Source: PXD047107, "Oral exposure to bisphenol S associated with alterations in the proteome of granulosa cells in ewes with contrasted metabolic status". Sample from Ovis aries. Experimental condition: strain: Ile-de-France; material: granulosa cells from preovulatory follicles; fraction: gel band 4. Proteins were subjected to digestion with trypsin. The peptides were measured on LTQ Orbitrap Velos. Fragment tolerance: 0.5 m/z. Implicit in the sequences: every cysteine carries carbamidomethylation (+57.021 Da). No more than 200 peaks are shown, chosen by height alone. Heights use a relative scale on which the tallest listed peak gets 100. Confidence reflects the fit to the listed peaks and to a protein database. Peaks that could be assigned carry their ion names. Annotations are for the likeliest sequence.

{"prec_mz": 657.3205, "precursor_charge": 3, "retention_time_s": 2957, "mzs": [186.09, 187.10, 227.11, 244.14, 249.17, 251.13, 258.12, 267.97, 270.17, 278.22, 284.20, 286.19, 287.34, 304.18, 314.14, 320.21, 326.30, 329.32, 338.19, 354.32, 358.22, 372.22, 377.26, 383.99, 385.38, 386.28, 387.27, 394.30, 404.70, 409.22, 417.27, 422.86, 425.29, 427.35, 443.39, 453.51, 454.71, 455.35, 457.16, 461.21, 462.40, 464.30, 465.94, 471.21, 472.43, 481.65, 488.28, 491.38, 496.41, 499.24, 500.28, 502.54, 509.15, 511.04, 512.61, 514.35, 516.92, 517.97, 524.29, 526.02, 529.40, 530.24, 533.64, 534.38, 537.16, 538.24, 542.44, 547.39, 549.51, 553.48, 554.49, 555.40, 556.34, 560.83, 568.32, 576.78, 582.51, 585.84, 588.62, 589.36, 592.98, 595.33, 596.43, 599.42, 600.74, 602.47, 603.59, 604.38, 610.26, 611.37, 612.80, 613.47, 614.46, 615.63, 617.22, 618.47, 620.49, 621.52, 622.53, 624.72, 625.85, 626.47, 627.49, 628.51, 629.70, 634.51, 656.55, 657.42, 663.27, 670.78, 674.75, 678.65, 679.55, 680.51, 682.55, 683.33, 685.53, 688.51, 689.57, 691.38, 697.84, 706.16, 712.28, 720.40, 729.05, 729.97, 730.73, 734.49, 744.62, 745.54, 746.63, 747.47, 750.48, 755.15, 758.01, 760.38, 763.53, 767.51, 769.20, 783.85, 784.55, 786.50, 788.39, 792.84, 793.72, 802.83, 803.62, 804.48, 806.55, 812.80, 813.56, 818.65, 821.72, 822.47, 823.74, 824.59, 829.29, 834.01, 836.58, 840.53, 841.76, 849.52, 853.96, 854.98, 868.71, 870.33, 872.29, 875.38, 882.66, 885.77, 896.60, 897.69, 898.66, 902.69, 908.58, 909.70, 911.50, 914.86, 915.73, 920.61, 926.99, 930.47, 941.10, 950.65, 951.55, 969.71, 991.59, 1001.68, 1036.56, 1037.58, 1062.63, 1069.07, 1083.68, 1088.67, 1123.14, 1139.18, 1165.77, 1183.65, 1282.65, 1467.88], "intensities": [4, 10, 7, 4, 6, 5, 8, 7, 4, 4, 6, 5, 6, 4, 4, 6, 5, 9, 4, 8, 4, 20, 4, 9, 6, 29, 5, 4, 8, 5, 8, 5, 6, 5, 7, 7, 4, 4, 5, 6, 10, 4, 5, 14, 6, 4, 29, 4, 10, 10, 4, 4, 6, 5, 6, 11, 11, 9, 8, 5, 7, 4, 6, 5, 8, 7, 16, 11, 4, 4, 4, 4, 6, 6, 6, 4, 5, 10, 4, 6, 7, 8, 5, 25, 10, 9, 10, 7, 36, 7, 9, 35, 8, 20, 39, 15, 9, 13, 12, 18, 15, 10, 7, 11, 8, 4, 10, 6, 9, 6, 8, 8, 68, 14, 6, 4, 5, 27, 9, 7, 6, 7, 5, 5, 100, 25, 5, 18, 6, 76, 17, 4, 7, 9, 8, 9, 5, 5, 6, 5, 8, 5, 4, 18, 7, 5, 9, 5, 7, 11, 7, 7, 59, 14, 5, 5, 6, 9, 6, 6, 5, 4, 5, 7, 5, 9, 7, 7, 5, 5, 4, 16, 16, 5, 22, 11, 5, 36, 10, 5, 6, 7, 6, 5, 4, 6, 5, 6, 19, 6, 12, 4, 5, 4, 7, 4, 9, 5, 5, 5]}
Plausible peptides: none found